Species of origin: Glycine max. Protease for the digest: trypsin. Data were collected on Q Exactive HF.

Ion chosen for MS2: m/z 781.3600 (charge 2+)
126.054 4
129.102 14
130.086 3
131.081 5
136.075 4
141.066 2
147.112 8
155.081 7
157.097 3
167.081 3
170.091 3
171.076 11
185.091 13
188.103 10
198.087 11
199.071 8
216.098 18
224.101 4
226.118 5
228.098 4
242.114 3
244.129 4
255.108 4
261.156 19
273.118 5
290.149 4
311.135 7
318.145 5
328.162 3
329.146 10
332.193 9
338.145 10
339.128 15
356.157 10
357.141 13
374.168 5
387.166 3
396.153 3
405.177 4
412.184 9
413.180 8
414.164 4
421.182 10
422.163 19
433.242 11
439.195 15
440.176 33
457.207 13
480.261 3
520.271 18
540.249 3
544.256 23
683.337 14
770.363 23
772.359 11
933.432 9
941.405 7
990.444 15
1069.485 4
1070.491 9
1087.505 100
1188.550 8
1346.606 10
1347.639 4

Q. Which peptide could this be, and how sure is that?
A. QSGTTPGYSYSTANK (0.99)

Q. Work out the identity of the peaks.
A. 129.102 = y1-H2O | 130.086 = y1-NH3 | 136.075 = imm. Y | 147.112 = y1 | 155.081 = int(PG) | 188.103 = a2 | 198.087 = b2-H2O | 199.071 = b2-NH3 | 216.098 = b2 | 244.129 = y2-NH3 | 255.108 = b3-H2O | 261.156 = y2 | 273.118 = b3 | 318.145 = int(PGY) | 332.193 = y3 | 356.157 = b4-H2O | 357.141 = b4-NH3 | 374.168 = b4 | 396.153 = int(YSY-H2O) | 405.177 = int(PGYS) | 414.164 = int(YSY) | 433.242 = y4 | 457.207 = b5-H2O | 520.271 = y5 | 544.256 = y10 2+ | 683.337 = y6 | 770.363 = y7 | 772.359 = prec-H2O 2+ | 933.432 = y8 | 990.444 = y9 | 1069.485 = y10-H2O | 1070.491 = y10-NH3 | 1087.505 = y10 | 1188.550 = y11 | 1346.606 = y13

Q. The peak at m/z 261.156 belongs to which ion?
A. The peak at m/z 261.156 is assigned to y2, which represents the last 2 residues (NK), charge 1+.

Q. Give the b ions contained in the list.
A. b2, b3 and b4.

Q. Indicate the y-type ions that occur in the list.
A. y1, y2, y3, y4, y5, y6, y7, y8, y9, y10, y11 and y13.